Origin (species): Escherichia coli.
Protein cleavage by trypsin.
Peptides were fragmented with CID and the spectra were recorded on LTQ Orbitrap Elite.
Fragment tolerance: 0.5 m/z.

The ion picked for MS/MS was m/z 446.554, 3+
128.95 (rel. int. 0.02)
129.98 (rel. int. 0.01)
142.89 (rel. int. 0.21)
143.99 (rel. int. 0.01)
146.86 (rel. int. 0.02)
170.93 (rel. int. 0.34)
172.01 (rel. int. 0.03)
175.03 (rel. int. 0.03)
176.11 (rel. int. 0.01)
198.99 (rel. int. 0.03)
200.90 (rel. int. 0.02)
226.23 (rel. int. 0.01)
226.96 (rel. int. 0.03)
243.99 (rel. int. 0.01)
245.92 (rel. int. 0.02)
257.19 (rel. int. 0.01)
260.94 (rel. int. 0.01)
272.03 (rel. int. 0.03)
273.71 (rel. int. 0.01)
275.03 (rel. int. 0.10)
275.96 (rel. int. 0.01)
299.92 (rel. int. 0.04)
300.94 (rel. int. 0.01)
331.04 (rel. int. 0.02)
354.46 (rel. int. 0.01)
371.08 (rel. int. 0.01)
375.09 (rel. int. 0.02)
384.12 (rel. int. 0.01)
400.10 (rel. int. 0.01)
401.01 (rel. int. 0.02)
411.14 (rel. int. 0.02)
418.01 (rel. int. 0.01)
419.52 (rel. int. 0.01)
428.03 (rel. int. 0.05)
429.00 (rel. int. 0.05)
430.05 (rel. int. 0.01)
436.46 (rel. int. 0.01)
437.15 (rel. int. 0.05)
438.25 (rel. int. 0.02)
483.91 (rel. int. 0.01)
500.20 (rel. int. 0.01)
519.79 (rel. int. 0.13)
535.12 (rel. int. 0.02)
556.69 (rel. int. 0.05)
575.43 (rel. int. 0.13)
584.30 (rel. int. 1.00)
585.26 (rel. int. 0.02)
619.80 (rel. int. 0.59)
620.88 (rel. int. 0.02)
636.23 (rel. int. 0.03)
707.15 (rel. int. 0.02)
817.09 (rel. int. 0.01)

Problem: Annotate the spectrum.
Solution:
275.03  y2 +KK
636.23  y5 +TME
707.15  y6 +A
519.79  y9++ +AEM
584.30  y10++ +E
619.80  y11++ +A
170.93  b2 +VA
299.92  b3 +E
142.89  a2
272.03  a3
575.43  y10-H2O++ or y10-NH3++

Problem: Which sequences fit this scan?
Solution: VAEAEMATMEKK
Reliability: 99%

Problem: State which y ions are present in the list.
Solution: y2, y5, y6, y9, y10 and y11.

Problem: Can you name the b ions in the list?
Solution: b2 and b3.